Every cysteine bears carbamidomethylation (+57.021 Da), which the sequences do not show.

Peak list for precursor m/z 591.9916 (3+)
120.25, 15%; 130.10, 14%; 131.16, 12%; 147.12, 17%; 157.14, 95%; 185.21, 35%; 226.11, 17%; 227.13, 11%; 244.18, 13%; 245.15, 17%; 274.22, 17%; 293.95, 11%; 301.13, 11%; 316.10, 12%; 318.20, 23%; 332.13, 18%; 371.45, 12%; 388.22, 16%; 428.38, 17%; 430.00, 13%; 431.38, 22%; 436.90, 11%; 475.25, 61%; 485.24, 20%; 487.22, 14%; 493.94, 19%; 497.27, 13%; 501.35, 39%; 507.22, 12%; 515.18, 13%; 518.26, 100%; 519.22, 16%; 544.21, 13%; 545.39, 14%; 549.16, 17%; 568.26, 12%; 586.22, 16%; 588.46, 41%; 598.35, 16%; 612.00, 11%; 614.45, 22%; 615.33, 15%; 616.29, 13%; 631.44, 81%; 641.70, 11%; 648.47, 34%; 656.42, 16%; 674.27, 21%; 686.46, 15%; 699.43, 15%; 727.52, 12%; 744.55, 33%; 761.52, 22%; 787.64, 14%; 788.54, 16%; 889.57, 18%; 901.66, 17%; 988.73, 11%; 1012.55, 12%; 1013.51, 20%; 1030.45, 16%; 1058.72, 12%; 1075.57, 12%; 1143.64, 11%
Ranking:
1. ALSADQLSDELISLK[+43.0058]K: 90%
Chemical formula: C76H132N20O28 | Theoretical neutral mass: 1772.9520 Da | Precursor mass error: +0.5 ppm | Explained intensity: 42% | Bond coverage: 9 of 15 | Source protein: Large ribosomal subunit protein uL29 (rpmC, A0A1S1P9L8) | Residues: 12-27 | Stretches of unproven order: A1-L2, S3-L7, D9-E10
Marked peaks:
mz,ion
130.10,y1-NH3
147.12,y1
157.14,a2
185.21,b2
244.18,a3
318.20,y2
431.38,y3
518.26,y4
519.22,y4 M+1
568.26,b6-H2O
614.45,y5-NH3
631.44,y5
699.43,b7
727.52,y6-NH3
744.55,y6
988.73,y8
1030.45,b10
1075.57,y9
1143.64,b11

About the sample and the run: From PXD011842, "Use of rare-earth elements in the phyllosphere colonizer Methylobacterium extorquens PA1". The sample comes from Methylorubrum extorquens PA1. The sample: strain: PA1; material: bacterial cells. Proteolysis was carried out with trypsin. The fragmentation method was HCD, and the measurements were made on Orbitrap Fusion. MS2 resolution: low (0.5 m/z tolerance).